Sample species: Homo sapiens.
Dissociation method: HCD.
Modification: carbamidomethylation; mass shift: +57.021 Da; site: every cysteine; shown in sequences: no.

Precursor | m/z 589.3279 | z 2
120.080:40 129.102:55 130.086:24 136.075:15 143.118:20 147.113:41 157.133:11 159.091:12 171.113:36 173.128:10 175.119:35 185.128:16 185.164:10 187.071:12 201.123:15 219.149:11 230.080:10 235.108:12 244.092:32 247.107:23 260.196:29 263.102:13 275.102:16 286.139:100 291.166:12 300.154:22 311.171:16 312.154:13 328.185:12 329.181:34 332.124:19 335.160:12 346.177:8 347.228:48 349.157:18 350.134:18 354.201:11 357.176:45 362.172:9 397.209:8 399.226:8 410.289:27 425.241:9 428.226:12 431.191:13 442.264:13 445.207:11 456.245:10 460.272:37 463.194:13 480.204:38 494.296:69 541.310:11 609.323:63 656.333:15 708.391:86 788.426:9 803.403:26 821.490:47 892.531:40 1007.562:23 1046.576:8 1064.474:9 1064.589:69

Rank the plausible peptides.
LGDALVDFSLK
P(correct): 0.99
Alternative assignments: none close

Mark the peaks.
147.113 y1 | 260.196 y2 | 347.228 y3 | 494.296 y4 | 609.323 y5 | 708.391 y6 | 171.113 b2 | 286.139 b3 | 357.176 b4 | 129.102 y1-H2O | 130.086 y1-NH3 | 143.118 a2 | 329.181 a4 | 157.133 internal-AL-CO | 173.128 internal-SL-CO | 185.128 internal-AL | 187.071 internal-DA | 201.123 internal-SL | 235.108 internal-FS | 244.092 internal-GDA | 263.102 internal-DF | 300.154 internal-DAL | 328.185 internal-LVD | 332.124 internal-DFS-H2O | 350.134 internal-DFS | 362.172 internal-VDF | 399.226 internal-DALV | 120.080 imm(F)

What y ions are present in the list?
y1, y2, y3, y4, y5 and y6.

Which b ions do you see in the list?
b2, b3 and b4.